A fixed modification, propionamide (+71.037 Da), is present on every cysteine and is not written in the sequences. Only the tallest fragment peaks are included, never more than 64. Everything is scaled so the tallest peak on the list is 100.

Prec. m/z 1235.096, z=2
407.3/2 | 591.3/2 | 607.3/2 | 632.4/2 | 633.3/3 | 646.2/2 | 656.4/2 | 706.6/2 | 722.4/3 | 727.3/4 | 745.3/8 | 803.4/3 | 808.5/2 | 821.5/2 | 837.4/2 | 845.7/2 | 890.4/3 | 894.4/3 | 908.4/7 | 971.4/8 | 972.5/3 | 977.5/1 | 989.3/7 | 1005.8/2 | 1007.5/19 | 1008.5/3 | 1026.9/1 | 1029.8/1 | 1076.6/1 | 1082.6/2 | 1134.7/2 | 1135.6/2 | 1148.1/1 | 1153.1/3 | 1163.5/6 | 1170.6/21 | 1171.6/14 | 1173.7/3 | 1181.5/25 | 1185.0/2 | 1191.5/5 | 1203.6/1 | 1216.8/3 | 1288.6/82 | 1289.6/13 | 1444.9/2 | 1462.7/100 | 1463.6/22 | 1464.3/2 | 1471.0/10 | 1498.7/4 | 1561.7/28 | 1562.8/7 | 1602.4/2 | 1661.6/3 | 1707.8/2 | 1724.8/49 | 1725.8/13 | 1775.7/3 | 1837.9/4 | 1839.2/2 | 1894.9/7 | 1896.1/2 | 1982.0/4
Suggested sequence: MVADASGIYVCPGYYNSSIFLK, probability 0.99
PTMs: only the fixed ones; Formula: C113H169N25O33S2; Theoretical neutral mass: 2468.1756 Da; Share of listed intensity explained: 82%; Backbone bonds with an ion: 13 of 21; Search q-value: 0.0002; Order not fixed by the main ion series: M1-A5, G13-Y14, S18-I19, F20-K22
Identified fragments: 407.3 (y3), 607.3 (y5), 727.3 (b8-H2O), 745.3 (b8), 808.5 (y7), 890.4 (b9-H2O), 908.4 (b9), 971.4 (y8), 972.5 (y8 isotope), 989.3 (b10-H2O), 1007.5 (b10), 1008.5 (b10 isotope), 1163.5 (b11-H2O), 1173.7 (y10-H2O), 1181.5 (b11), 1191.5 (y10), 1288.6 (y11), 1289.6 (y11 isotope), 1462.7 (y12), 1463.6 (y12 isotope), 1498.7 (b14), 1561.7 (y13), 1562.8 (y13 isotope), 1661.6 (b15), 1707.8 (y14-NH3), 1724.8 (y14), 1725.8 (y14 isotope), 1775.7 (b16), 1837.9 (y15), 1894.9 (y16), 1896.1 (y16 isotope), 1982.0 (y17)

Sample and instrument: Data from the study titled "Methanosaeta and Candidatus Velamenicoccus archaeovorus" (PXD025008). Recorded for this sample: run type: fraction series; organism: Methanosaeta and Candidatus Velamenicoccus archaeovorus (enrichment culture); material: cells; medium: methanogenic medium with limonene as carbon source; extract: 10 000 S pellet (10kS cells); fraction: gel slice 02. Cleavage enzyme: trypsin. Run on LTQ Orbitrap Velos, fragmented with CID. Fragment masses are of low resolution, good to about 0.5 m/z.